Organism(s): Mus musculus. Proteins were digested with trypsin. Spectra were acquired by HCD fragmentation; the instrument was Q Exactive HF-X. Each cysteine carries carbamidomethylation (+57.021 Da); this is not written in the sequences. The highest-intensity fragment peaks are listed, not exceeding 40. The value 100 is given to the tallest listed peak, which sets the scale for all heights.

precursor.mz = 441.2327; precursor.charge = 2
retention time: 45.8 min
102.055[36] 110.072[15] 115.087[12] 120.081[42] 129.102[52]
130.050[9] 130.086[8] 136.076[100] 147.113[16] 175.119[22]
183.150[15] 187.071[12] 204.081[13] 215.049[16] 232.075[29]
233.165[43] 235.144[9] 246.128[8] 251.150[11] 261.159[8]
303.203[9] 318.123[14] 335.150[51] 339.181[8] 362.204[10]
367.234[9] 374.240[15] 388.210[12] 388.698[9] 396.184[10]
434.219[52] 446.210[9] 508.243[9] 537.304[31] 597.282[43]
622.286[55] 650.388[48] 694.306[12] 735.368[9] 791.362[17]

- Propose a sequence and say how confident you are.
  ACLYAGVK
ID confidence: 99%

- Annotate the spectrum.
  136.08	Imm-Y
129.10	y_1-H2O
650.39	y_6
537.30	y_5
232.08	b_2
147.11	y_1
374.24	y_4
204.08	a_2
303.20	y_3
130.09	y_1-NH3